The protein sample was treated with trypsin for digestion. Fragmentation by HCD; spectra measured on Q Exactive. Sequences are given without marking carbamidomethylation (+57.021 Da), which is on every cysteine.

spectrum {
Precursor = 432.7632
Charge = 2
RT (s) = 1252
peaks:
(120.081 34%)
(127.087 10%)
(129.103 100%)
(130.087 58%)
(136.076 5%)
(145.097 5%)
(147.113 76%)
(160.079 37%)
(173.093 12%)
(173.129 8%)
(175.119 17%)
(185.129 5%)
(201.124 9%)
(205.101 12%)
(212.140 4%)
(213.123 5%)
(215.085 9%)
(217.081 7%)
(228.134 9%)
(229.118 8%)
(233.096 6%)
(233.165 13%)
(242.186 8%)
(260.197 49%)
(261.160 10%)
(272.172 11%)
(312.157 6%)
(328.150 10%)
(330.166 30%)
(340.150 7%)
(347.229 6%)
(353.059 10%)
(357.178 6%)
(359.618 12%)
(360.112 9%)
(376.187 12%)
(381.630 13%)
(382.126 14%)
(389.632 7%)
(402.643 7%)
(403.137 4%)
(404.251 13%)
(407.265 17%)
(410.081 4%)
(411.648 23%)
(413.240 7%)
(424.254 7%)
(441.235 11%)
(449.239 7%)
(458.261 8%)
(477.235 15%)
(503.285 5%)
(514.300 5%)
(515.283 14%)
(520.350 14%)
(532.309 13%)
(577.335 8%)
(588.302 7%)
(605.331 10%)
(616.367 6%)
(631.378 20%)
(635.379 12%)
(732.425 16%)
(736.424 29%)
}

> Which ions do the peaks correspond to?
147.11 y1 +K | 260.20 y2 +I | 407.27 y3 +F | 520.35 y4 +I | 635.38 y5 +D | 736.42 y6 +T | 458.26 b4 | 605.33 b5 +F | 129.10 y1-H2O | 130.09 y1-NH3 | 242.19 y2-H2O | 212.14 b2-H2O | 213.12 b2-NH3 | 328.15 b3-NH3 | 441.24 b4-NH3 | 588.30 b5-NH3 | 577.34 a5 | 424.25 precursor-NH3 2+ | 312.16 internal TDI-H2O | 330.17 internal TDI | 376.19 internal DIF | 477.24 internal TDIF | 120.08 imm(F)

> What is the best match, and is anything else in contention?
KTDIFIK
Confidence: confident, 99%
Close rivals: none in contention

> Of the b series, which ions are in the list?
b4 and b5.

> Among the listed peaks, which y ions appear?
y1, y2, y3, y4, y5 and y6.

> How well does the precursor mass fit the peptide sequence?
m/z calculated: 432.7631. Resulting error: +0.2 ppm.

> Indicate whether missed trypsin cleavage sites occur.
Cleavage did not occur after K1; the total is 1.